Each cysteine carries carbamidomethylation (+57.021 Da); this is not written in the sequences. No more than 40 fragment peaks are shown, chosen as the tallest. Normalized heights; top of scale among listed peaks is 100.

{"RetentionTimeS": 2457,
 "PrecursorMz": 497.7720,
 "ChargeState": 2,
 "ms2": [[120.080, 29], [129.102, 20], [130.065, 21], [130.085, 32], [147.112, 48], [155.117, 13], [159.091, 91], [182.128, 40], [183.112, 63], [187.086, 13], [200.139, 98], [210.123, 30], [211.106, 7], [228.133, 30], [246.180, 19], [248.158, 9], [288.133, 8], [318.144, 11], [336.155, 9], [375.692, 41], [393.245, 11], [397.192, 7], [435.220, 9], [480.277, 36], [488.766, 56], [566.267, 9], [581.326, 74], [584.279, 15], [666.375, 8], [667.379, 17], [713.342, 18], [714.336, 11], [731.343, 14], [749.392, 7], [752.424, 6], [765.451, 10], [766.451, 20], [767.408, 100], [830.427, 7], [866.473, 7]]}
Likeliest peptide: QVWTSFVK 0.99
Precursor error: +1.1 ppm | Share of listed intensity explained: 75% | Backbone bonds with an ion: 7 of 7 | Protein match: Semaphorin-2A (mab-20, Q95XP4) | Observed mass: 993.529 Da | Order taken from the database: none
Fragment matches: 120.080 Imm-F, 129.102 y1-H2O, 130.085 y1-NH3, 147.112 y1, 159.091 Imm-W, 200.139 a2, 210.123 b2-H2O, 211.106 b2-NH3, 228.133 b2, 246.180 y2, 288.133 int(WT), 318.144 int(TSF-H2O), 336.155 int(TSF), 375.692 y6-NH3²⁺, 393.245 y3, 435.220 int(TSFV), 480.277 y4, 488.766 p-H2O²⁺, 581.326 y5, 584.279 b5-H2O, 731.343 b6-H2O, 749.392 y6-H2O, 767.408 y6, 866.473 y7

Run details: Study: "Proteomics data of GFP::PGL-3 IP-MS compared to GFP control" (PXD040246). Taxonomy: Caenorhabditis elegans. Sample conditions: material: embryos; treatment: heat stress (26 °C); extract: GFP-Trap immunoprecipitation. Cleaved with trypsin. The fragmentation method was HCD, and the measurements were made on Orbitrap Exploris 480.